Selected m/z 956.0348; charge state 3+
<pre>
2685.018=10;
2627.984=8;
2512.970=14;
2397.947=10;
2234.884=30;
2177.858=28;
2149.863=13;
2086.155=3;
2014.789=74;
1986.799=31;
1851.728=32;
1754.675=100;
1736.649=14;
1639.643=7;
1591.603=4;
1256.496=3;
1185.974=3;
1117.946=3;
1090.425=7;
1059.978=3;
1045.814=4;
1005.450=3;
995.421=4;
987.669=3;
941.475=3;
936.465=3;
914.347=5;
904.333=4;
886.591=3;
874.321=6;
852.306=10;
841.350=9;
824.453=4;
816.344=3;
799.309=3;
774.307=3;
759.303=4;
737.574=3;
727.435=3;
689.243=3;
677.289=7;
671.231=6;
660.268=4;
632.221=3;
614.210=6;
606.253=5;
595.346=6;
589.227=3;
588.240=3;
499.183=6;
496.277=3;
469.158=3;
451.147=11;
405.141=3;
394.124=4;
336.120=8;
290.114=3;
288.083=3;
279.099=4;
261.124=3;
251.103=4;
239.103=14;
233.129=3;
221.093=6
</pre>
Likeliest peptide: YGYDYHDYRGGYEDPYYGYDDGY - very high, 99%
PTMs: none | Chemical formula: C133H156N28O45 | Precursor mass error: +1.6 ppm | Bonds covered: 13 of 22 | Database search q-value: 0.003 | Protein: Heterogeneous nuclear ribonucleoprotein R (HNRNPR, O43390) | Order not shown by the fragments: Y1-G2, Y3-D4, Y5-H6, D7-E13
Labelled peaks: 221.093 = b2 | 233.129 = int(PY-CO) | 239.103 = y2 | 251.103 = int(YD-CO) | 261.124 = int(PY) | 279.099 = int(YD) | 288.083 = int(DDG) | 336.120 = y3-H2O | 394.124 = int(YDD) | 451.147 = y4-H2O | 469.158 = y4 | 499.183 = b4 | 614.210 = y5-H2O | 632.221 = y5 | 671.231 = y6-H2O | 689.243 = y6 | 759.303 = int(PYYGYD) | 799.309 = b6 | 852.306 = y7 | 1117.946 = b18^2 | 1639.643 = b13 | 1754.675 = b14 | 1851.728 = b15 | 1986.799 = a16 | 2014.789 = b16 | 2149.863 = a17 | 2177.858 = b17 | 2234.884 = b18 | 2397.947 = b19 | 2512.970 = b20 | 2627.984 = b21 | 2685.018 = b22

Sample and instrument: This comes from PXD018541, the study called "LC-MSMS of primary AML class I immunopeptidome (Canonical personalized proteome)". The sample was sourced from Homo sapiens. The sample: material: xenograft tumor from NSG mouse; clinical group: acute myeloid leukemia; extract: MHC class I peptides. No protease digestion was performed before the peptides were measured. Instrument used: Q Exactive HF.